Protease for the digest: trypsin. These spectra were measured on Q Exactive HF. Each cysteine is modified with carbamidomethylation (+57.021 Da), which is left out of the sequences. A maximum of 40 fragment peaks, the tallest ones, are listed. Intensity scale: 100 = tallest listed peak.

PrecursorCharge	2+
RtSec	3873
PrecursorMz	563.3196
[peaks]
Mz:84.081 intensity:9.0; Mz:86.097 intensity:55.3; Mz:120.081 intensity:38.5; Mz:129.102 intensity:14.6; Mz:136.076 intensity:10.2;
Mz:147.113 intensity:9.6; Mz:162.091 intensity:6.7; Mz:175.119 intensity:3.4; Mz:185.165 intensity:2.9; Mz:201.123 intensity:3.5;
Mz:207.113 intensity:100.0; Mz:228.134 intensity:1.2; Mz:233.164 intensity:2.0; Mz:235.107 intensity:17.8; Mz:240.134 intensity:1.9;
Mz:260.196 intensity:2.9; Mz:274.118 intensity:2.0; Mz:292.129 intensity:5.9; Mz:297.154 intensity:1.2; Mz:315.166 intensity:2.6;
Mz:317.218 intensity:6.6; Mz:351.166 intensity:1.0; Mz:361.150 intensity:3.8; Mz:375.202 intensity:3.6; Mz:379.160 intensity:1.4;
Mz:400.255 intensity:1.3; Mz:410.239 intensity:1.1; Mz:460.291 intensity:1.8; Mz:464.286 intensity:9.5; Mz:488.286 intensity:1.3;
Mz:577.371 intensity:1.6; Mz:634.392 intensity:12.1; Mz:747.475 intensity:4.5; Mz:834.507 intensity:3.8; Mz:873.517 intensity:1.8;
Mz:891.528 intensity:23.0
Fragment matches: y1 +K (147.11), y2 +I (260.20), y3 +G (317.22), y4 +F (464.29), y5 +I (577.37), y6 +G (634.39), y7 +I (747.48), y8 +S (834.51), y9 +G (891.53), b2 +SF (235.11), b3 +G (292.13), b4 +S (379.16), y1-18 (129.10), y9-18 (873.52), b3-18 (274.12), b4-18 (361.15), a2 (207.11), a4 (351.17), int. SI (201.12), int. GSIG (315.17), int. GIFG (375.20), imm. K-17 (84.08), imm. L/I (86.10), imm. F (120.08)
ID: SFGSIGIFGIK, 0.99
Chemical formula: C54H84N12O14
Theoretical neutral mass: 1124.6230 Da
Precursor mass error: +1.5 ppm
Bonds covered: 9 of 10
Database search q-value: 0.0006